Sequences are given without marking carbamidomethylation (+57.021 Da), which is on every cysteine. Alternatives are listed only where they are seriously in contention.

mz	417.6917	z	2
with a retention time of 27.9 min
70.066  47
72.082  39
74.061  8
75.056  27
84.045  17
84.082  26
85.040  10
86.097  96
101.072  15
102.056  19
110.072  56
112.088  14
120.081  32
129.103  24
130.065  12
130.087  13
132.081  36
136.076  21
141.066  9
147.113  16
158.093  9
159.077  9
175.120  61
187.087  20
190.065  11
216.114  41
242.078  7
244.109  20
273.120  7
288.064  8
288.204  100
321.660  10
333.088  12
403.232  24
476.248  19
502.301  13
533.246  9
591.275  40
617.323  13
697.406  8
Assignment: GWDSVDR
ID confidence: 95%
Mods: none
Molecular formula: C35H51N11O13
Monoisotopic mass: 833.3668 Da
Precursor mass error: +2.5 ppm
Cleavages seen: 3 of 6
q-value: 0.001
Organism: Homo sapiens
Observed mass: 833.369 Da
Order taken from the database: G1-W2, S4-D6
Peak labels: 175.120 -> y1, 476.248 -> y4, 591.275 -> y5, 244.109 -> b2, 158.093 -> y1-17, 273.120 -> y2-17, 216.114 -> a2, 72.082 -> imm(V), 112.088 -> imm(R-17)

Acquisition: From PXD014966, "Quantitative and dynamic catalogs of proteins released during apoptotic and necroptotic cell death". Sample source (organism): Homo sapiens. Experimental condition: time: 7 h; method: label-free. The peptides result from digestion with trypsin. The fragmentation method was HCD.